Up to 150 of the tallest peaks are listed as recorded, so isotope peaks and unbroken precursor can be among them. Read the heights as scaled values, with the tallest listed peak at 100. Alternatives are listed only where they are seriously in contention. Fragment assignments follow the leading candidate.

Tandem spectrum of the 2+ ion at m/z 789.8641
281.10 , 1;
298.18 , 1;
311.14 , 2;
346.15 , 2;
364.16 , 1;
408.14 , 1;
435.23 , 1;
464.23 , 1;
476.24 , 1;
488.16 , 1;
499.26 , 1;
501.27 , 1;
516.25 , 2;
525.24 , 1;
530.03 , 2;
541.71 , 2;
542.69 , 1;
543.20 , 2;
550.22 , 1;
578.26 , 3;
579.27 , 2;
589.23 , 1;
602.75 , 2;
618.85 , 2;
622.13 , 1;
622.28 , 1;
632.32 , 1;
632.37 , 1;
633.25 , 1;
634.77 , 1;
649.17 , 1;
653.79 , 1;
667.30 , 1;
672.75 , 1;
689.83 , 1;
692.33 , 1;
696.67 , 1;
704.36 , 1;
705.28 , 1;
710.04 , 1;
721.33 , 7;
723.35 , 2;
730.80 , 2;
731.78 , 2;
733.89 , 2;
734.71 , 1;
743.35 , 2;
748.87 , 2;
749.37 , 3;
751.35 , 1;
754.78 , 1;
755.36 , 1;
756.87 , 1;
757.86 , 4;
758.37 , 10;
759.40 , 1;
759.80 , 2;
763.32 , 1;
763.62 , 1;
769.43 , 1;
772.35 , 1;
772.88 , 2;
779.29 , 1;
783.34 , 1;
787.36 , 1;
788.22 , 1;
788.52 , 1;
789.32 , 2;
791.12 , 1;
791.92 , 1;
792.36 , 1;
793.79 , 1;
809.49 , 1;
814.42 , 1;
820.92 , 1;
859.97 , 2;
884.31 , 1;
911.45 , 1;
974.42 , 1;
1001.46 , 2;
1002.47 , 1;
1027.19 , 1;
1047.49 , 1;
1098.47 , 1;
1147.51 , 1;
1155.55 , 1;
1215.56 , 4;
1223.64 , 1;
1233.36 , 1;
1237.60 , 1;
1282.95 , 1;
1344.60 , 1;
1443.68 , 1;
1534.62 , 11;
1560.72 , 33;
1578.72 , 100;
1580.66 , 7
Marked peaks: [(1578.72, "parent"), (721.33, "y13++"), (757.86, "parent-CH4SO++"), (1215.56, "y11"), (346.15, "b3-H2O"), (1001.46, "y9"), (755.36, "y7"), (1344.60, "y12"), (1002.47, "y9 isotope"), (364.16, "b3")]
Proposed sequence: HPEVDM(ox)VSFTGSTR - strong
Modified residues: oxidation on M6
Formula: C66H103N19O24S
Calculated monoisotopic mass: 1577.7144 Da
Mass error: -0.5 ppm
Intensity explained: 43%
Bond coverage: 5 of 13
Protein: Aldehyde dehydrogenase (CCNA_00424, A0A0H3C6U9)
Neutral mass: 1577.714 Da
Order not fixed by the main ion series: V4-D5, M6-V7, S8-R14

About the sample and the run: Organism: Caulobacter vibrioides NA1000. The sample was digested using trypsin. The measurements were made on timsTOF Pro.